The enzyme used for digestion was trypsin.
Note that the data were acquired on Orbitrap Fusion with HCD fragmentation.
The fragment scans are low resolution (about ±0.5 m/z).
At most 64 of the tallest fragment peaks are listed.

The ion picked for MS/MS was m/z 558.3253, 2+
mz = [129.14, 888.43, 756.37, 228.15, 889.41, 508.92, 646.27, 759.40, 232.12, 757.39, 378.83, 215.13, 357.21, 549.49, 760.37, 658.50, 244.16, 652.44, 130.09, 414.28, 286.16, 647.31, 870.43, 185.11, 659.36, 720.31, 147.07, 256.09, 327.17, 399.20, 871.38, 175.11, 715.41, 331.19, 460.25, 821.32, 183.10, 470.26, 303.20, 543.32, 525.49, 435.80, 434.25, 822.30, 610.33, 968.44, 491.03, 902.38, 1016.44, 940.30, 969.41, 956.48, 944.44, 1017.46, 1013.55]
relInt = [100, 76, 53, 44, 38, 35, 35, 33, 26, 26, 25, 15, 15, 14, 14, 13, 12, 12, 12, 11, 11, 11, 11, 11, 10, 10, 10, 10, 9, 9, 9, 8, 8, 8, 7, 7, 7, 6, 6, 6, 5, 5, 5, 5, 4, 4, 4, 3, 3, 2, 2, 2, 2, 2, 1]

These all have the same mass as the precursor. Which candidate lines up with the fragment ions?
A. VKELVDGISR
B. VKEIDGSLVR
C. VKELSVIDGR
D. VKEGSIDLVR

C
Counting the matched b and y ions gives 9 for A, 9 for B, 11 for C and 8 for D.

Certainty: 99%
Annotation:
mz,ion
888.43,y8
228.15,b2
889.41,y8 isotope
508.92,y9^2+
646.27,y6
759.40,y7
232.12,y2
215.13,y2-17
357.21,b3
549.49,precursor-18^2+
760.37,y7 isotope
647.31,y6 isotope
870.43,y8-18
175.11,y1
460.25,y4
470.26,b4
435.80,y8-18^2+
1016.44,y9
1017.46,y9 isotope